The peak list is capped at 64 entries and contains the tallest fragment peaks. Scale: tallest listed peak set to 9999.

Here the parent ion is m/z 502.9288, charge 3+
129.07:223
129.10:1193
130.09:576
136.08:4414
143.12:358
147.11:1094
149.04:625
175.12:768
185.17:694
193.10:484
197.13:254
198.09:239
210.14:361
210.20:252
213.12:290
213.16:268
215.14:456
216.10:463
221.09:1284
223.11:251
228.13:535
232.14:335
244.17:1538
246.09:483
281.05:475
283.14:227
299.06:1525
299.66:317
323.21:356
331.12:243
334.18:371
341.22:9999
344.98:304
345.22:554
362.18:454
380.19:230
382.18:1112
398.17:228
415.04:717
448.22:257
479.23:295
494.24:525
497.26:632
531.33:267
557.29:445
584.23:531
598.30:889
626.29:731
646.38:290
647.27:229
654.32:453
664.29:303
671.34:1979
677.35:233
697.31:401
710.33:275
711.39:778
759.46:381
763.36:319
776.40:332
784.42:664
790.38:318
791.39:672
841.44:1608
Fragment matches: [(175.12, "y1+ +R"), (497.26, "y4+ +GQH"), (598.30, "y5+ +T"), (299.66, "y5++"), (711.39, "y6+ +I"), (283.14, "b3+ +PGQ"), (398.17, "b4+ +D"), (584.23, "b6+ +GE"), (697.31, "b7+ +I")]
ID: PGQDGEIVITGQHR, probability 90%
Theoretical neutral mass: 1505.7587 Da
Precursor error: +3.9 ppm
Share of listed intensity explained: 10%
Cleavages seen: 8 of 13
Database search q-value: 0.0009
Source protein: Activating signal cointegrator 1 complex subunit 1 (ASCC1, Q8N9N2)
Organism: Homo sapiens
Order not fixed by the main ion series: P1-Q3, G5-E6, G11-H13

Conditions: This one is from Homo sapiens. Sample details: strain: HBMEC (human brain microvascular endothelial cells). Digestion protease: trypsin. Instrument: Q Exactive HF, HCD.